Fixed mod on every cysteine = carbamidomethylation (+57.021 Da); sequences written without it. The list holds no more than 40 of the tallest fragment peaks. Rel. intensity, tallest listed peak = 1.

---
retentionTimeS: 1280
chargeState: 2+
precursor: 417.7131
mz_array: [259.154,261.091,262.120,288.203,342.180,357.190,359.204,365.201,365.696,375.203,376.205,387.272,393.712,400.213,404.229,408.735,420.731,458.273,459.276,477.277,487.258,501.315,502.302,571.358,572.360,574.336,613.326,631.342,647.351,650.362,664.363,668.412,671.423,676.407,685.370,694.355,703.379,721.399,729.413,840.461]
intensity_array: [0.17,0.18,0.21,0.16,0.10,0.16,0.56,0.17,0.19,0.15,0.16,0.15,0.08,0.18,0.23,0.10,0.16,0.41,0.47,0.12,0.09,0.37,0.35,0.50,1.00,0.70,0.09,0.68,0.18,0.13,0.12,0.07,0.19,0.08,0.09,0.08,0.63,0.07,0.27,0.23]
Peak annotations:
  261.091 b2+
  404.229 y3+
  574.336 y5+
  685.370 y6-H2O+
  703.379 y6+
Best candidate: MEGLWAK [90%]
Modified residues: none | Elemental formula: C38H59N9O10S | Calculated mass: 833.4106 Da | Backbone bonds with an ion: 3 of 6 | Source protein: Acetyl-coenzyme A carboxylase carboxyl transferase subunit beta (accD, Q1D8V2) | Position in protein: 25-31 | Measured neutral mass: 833.412 Da | Stretches of unproven order: G3-L4, W5-K7
Likely also present: NFLVPSR [z=2] - b2+ 262.120, y3+ 359.204, b3+ 375.203, y4+ 458.273, y5+ 571.358

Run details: Taxonomy: Myxococcus xanthus DK 1622. Sample details: strain: DK1622 background; material: cells. Peptides were generated by digestion with trypsin. How were the spectra acquired? On Orbitrap Exploris 480, using HCD.